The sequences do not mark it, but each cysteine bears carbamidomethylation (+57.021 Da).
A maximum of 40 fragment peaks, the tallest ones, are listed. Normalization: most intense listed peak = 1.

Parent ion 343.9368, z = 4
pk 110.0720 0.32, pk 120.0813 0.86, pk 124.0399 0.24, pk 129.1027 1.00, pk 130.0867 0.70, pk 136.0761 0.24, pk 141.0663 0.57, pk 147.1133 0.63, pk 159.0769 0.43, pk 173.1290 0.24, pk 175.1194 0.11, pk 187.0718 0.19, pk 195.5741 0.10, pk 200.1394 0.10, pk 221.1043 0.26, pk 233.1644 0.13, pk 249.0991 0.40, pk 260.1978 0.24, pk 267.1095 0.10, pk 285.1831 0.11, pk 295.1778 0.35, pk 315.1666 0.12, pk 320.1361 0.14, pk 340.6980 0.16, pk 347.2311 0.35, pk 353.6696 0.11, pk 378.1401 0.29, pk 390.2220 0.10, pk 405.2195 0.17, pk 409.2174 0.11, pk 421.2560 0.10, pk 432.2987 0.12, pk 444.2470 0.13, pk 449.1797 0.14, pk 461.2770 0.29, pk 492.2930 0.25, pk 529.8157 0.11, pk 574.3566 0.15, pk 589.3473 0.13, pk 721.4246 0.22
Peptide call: GEEHAKFLNSLK
Confidence in the match: firm
Elemental formula: C61H97N17O19; Precursor mass error: +2.5 ppm; Explained intensity: 59%; Cleavages seen: 7 of 11; Measured neutral mass: 1371.718 Da; Order taken from the database: G1-E2, E3-K6
Ion assignments:
| m/z | ion |
|---|---|
| 110.0720 | imm H |
| 120.0813 | imm F |
| 129.1027 | y1-H2O |
| 130.0867 | y1-NH3 |
| 147.1133 | y1 |
| 159.0769 | a2 |
| 187.0718 | b2 |
| 200.1394 | internal AK |
| 249.0991 | internal EH-H2O |
| 260.1978 | y2 |
| 267.1095 | internal EH |
| 315.1666 | internal LNS |
| 347.2311 | y3 |
| 444.2470 | y4-NH3 |
| 461.2770 | y4 |
| 574.3566 | y5 |
| 721.4246 | y6 |

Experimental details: Species sampled: Homo sapiens. Peptides were produced with trypsin as the protease. Fragmentation was carried out by HCD.